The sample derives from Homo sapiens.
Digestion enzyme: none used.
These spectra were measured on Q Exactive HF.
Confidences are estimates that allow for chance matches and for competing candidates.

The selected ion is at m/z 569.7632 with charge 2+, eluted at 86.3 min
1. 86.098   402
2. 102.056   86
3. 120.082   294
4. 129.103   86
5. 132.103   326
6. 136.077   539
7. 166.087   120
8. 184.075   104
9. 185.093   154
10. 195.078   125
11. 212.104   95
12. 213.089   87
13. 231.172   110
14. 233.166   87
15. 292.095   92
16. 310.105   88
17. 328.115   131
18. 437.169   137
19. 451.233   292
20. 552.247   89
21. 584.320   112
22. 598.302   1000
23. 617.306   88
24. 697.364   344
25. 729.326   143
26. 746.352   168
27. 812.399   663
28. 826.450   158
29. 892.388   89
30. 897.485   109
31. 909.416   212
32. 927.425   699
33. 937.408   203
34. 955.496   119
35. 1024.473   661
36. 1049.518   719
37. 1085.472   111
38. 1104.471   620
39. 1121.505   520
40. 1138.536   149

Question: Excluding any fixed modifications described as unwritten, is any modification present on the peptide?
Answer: No, none to report.

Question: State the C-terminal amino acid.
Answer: F, that is, phenylalanine.

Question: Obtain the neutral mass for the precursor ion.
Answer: 1137.512 Da, obtained as 2 × (m/z − 1.00728).

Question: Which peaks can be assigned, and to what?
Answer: 102.056 Imm-E; 120.082 Imm-F; 166.087 y1; 185.093 int PD-CO; 195.078 b2-NH3; 212.104 b2; 213.089 int PD; 310.105 b3-NH3; 328.115 int PDD; 451.233 y3; 598.302 y4; 697.364 y5; 812.399 y6; 909.416 y7-H2O; 927.425 y7; 1024.473 y8

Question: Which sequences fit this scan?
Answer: NPDDVFREF (prob. 99%)